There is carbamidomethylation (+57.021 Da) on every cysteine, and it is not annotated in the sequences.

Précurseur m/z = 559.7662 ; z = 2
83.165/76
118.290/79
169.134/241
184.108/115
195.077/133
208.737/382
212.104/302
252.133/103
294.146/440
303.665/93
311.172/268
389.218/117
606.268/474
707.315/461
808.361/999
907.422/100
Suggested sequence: NPVTTGCNQK
Confidence in the match: 99%
Mods: only the fixed ones | Elemental formula: C44H75N15O17S | Intensity explained: 78% | Bonds covered: 5 of 9 | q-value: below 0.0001
Annotation:
184.11,a2
195.08,b2-NH3
212.10,b2
294.15,b3-NH3
311.17,b3
389.22,y3
606.27,y5
707.32,y6
808.36,y7
907.42,y8

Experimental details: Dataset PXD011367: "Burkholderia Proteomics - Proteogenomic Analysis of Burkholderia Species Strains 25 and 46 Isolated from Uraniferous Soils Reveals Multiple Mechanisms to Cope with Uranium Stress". The sample material stems from Burkholderia sp. H5.7(2011). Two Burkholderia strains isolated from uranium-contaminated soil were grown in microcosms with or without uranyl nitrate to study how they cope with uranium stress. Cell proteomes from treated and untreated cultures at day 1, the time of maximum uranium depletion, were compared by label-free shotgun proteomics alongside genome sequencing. Protease: trypsin. MS instrument: Q Exactive.